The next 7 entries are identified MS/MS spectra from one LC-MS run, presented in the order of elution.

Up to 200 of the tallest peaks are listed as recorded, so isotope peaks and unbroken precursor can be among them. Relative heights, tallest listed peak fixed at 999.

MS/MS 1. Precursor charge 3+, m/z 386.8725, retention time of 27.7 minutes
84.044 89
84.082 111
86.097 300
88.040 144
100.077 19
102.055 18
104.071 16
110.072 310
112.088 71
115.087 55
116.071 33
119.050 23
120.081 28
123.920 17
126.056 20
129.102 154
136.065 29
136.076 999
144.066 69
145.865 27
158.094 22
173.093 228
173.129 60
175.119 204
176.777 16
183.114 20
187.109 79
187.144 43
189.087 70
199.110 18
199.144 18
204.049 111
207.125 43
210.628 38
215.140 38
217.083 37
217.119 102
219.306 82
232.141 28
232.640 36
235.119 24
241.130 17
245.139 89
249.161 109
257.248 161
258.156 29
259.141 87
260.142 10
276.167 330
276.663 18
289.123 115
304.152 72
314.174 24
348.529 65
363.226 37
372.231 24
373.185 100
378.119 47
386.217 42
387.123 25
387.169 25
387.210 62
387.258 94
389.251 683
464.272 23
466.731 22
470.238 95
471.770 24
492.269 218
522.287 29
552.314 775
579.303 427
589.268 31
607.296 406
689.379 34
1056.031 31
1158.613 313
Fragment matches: 175.119: y1 +R, 276.167: y2 +T, 389.251: y3 +I, 552.314: y4 +Y, 276.663: y4²⁺, 689.379: y5 +H, 471.770: y7²⁺ +RP, 522.287: y8²⁺ +T, 348.529: y8³⁺, 217.083: b2 +DT, 373.185: b3 +R, 470.238: b4 +P, 607.296: b5 +H, 304.152: b5²⁺, 158.094: y1-NH3, 258.156: y2-H2O, 259.141: y2-NH3, 372.231: y3-NH3, 88.040: a1, 189.087: a2, 579.303: a5, 1158.613: precursor, 187.144: internal-IT-CO, 207.125: internal-PH-CO, 215.140: internal-IT, 235.119: internal-PH, 492.269: internal-TRPH, 86.097: imm(L/I), 110.072: imm(H), 112.088: imm(R-NH3), 136.076: imm(Y), 260.142: y2-NH3 iso1
Call: DTRPHYITR (99%)
Calculated mass: 1157.5942 Da
Precursor error: +1.3 ppm
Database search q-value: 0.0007

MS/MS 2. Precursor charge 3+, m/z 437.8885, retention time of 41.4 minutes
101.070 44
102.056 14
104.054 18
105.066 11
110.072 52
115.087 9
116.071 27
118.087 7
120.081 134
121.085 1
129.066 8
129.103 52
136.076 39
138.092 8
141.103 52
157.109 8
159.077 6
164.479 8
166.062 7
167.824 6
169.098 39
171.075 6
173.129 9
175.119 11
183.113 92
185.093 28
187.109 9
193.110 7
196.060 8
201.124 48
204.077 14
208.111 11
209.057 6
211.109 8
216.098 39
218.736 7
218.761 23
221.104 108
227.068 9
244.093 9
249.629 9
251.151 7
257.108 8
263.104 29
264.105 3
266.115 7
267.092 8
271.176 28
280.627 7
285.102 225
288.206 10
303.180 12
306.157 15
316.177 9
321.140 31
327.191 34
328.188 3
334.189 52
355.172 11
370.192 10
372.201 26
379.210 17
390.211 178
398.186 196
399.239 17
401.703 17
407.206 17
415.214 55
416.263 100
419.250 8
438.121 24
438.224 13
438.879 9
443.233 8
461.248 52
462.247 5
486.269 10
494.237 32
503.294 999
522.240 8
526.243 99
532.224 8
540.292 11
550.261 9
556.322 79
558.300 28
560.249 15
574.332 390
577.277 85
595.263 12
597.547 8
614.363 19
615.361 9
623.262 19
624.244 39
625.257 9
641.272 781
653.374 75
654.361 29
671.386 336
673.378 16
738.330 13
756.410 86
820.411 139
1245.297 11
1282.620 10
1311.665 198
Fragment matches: 288.206: y2 +RL, 416.263: y3 +Q, 503.294: y4 +S, 574.332: y5 +A, 671.386: y6 +P, 285.102: b2 +M[Oxidation]H, 398.186: b3 +I, 526.243: b4 +Q, 641.272: b5 +D, 321.140: b5²⁺, 738.330: b6 +P, 271.176: y2-NH3, 399.239: y3-NH3, 486.269: y4-NH3, 556.322: y5-H2O, 653.374: y6-H2O, 654.361: y6-NH3, 327.191: y6-H2O²⁺, 221.104: b2-CH4SO, 267.092: b2-H2O, 334.189: b3-CH4SO, 462.247: b4-CH4SO, 577.277: b5-CH4SO, 623.262: b5-H2O, 624.244: b5-NH3, 257.108: a2, 370.192: a3, 141.103: internal-PA-CO, 159.077: internal-AS, 169.098: internal-PA, 216.098: internal-SQ, 244.093: internal-QD, 251.151: internal-HI, 372.201: internal-SQR, 379.210: internal-HIQ, 494.237: internal-HIQD, 540.292: internal-PASQR, 101.070: imm(Q), 104.054: imm(M), 110.072: imm(H)
Call: M[Oxidation]HIQDPASQRL (99%)
Calculated mass: 1310.6401 Da
Precursor error: +2.7 ppm
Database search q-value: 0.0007

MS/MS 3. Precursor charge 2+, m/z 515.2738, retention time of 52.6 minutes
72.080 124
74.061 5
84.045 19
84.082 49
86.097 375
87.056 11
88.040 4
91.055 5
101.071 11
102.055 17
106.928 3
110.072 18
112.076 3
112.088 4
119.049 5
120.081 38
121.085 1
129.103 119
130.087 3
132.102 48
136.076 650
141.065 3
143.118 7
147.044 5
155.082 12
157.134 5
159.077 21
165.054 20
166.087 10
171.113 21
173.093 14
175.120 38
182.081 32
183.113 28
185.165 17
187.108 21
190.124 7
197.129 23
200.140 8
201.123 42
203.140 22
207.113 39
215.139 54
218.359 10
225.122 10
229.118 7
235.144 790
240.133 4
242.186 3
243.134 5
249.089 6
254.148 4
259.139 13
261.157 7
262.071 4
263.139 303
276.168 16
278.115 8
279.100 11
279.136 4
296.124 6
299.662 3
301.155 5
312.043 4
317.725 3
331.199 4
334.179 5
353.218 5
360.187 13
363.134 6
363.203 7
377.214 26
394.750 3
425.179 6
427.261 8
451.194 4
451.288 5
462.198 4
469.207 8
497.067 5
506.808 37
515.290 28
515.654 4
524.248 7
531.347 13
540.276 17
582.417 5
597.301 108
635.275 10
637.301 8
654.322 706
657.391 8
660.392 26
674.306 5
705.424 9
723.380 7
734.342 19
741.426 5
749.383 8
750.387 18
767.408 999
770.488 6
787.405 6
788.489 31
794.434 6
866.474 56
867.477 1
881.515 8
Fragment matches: 175.120: y1 +R, 276.168: y2 +T, 377.214: y3 +T, 540.276: y4 +Y, 597.301: y5 +G, 654.322: y6 +G, 767.408: y7 +I, 866.474: y8 +V, 263.139: b2 +YV, 259.139: y2-NH3, 360.187: y3-NH3, 637.301: y6-NH3, 750.387: y7-NH3, 235.144: a2, 143.118: internal-IG-CO, 171.113: internal-IG, 278.115: internal-GGY, 72.080: imm(V), 74.061: imm(T), 86.097: imm(L/I), 112.088: imm(R-NH3), 136.076: imm(Y), 867.477: y8 iso1
Call: YVIGGYTTR (99%)
Calculated mass: 1028.5291 Da
Precursor error: +3.8 ppm
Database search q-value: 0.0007

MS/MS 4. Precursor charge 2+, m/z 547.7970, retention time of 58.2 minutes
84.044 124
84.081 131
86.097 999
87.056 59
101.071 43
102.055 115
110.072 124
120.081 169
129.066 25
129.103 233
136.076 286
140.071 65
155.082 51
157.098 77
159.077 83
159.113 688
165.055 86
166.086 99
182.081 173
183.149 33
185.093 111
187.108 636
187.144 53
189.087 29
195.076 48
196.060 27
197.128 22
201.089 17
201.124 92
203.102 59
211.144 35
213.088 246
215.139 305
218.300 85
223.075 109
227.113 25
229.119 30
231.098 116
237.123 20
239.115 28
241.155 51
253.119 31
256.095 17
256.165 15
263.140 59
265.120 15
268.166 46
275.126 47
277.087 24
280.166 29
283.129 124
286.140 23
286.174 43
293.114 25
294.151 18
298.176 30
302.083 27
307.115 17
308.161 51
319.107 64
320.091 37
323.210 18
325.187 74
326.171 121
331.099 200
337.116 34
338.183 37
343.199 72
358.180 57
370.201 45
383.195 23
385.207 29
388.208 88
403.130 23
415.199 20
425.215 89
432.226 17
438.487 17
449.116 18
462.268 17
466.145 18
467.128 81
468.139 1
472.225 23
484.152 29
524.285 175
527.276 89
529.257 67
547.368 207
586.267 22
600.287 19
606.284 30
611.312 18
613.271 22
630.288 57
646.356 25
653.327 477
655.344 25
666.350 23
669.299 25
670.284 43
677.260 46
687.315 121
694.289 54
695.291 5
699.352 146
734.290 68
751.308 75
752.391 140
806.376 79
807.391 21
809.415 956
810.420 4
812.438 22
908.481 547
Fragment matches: 182.081: y1 +Y, 338.183: y2 +R, 425.215: y3 +S, 524.285: y4 +V, 653.327: y5 +E, 752.391: y6 +V, 809.415: y7 +G, 908.481: y8 +V, 187.108: b2 +SV, 286.174: b3 +V, 343.199: b4 +G, 268.166: b3-H2O, 325.187: b4-H2O, 159.113: a2, 129.103: internal-VG-CO, 157.098: internal-VG, 201.124: internal-VE-CO, 229.119: internal-VE, 256.165: internal-VVG, 286.140: internal-GVE, 385.207: internal-VGVE, 84.044: imm(E-H2O), 102.055: imm(E), 136.076: imm(Y), 810.420: y7 iso1
Call: SVVGVEVSRY (99%)
Calculated mass: 1093.5768 Da
Precursor error: +2.4 ppm
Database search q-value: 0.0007

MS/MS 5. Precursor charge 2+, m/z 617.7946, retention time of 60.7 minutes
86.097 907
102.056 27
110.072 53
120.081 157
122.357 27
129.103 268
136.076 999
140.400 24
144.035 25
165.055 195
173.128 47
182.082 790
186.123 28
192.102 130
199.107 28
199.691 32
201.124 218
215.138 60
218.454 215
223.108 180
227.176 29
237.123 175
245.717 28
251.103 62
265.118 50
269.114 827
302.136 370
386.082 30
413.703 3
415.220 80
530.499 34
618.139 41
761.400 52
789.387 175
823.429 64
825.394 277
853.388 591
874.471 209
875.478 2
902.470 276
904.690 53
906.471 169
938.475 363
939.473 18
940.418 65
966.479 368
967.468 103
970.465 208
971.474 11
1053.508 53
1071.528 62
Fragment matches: 182.082: y1 +Y, 269.114: y2 +S, 823.429: y7, 970.465: y8 +M[Oxidation], 1071.528: y9 +T, 265.118: b2 +YT, 853.388: b7, 966.479: b8 +I, 1053.508: b9 +S, 251.103: y2-H2O, 906.471: y8-CH4SO, 789.387: b7-CH4SO, 902.470: b8-CH4SO, 237.123: a2, 825.394: a7, 938.475: a8, 173.128: internal-IS-CO, 201.124: internal-IS, 227.176: internal-LI, 86.097: imm(L/I), 136.076: imm(Y), 939.473: a8 iso1, 971.474: y8 iso1
Call: YTM[Oxidation]DRGLISY (99%)
Calculated mass: 1233.5700 Da
Precursor error: +3.8 ppm
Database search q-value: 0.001

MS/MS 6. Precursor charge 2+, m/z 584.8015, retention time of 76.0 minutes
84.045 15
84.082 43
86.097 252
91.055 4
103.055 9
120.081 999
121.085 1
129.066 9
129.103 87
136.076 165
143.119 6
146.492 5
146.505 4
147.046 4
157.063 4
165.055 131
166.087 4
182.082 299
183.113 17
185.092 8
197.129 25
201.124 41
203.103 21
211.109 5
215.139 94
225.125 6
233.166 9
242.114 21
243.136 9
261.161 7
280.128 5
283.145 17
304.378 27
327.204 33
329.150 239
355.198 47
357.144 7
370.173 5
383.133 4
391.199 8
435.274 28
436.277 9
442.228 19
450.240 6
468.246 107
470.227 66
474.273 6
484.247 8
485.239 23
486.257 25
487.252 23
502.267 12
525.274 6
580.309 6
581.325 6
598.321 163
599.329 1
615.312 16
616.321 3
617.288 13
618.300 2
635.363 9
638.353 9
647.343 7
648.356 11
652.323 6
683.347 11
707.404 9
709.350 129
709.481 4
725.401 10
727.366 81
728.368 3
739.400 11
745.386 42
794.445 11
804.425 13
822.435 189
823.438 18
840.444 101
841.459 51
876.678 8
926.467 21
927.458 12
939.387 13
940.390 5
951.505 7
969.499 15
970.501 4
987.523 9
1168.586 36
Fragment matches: 182.082: y1 +Y, 329.150: y2 +F, 683.347: y6, 926.467: y8 +KD, 243.136: b2 +EI, 486.257: b4 +KD, 727.366: b7 +PSG, 840.444: b8 +L, 987.523: b9 +F, 225.125: b2-H2O, 468.246: b4-H2O, 652.323: b6-H2O, 709.350: b7-H2O, 822.435: b8-H2O, 969.499: b9-H2O, 215.139: a2, 1168.586: precursor, 185.092: internal-PS, 233.166: internal-LF-CO, 242.114: internal-PSG, 261.161: internal-LF, 355.198: internal-PSGL, 357.144: internal-DPSG, 502.267: internal-PSGLF, 84.045: imm(E-H2O), 84.082: imm(K-NH3), 86.097: imm(L/I), 120.081: imm(F), 136.076: imm(Y), 121.085: imm(F) iso1, 728.368: b7 iso1, 823.438: b8-H2O iso1, 970.501: b9-H2O iso1
Call: EIKDPSGLFY (99%)
Calculated mass: 1167.5812 Da
Precursor error: +6.2 ppm
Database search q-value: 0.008

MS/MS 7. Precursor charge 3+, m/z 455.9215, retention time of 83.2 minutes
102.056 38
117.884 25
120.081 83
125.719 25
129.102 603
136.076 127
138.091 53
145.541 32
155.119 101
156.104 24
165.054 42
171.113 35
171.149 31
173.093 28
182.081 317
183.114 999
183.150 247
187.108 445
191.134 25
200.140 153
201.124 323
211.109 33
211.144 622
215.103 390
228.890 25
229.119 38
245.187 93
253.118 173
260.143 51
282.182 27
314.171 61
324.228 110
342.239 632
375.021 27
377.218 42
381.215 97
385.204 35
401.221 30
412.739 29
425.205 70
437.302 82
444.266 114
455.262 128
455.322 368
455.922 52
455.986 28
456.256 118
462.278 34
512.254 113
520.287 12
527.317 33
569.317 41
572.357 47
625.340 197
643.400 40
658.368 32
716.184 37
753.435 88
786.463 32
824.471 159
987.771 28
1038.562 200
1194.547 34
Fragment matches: 182.081: y1 +Y, 253.118: y2 +A, 381.215: y3 +K, 512.254: y4 +M, 625.340: y5 +L, 753.435: y6 +K, 377.218: y6²⁺, 824.471: y7 +A, 412.739: y7²⁺, 462.278: y8²⁺ +V, 1038.562: y9 +D, 569.317: y10²⁺ +V, 229.119: b2 +EV, 211.109: b2-H2O, 425.205: b4-H2O, 102.056: a1, 201.124: a2, 455.922: precursor³⁺, 314.171: internal-VVD, 444.266: internal-AKLM, 136.076: imm(Y)
Call: EVVDVAKLMKAY (99%)
Calculated mass: 1364.7374 Da
Precursor error: +3.9 ppm
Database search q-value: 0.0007

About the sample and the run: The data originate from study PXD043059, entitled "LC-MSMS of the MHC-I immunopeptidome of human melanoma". Sample species: Homo sapiens. Digestion protocol: none (no protease). MS/MS acquired on orbitrap.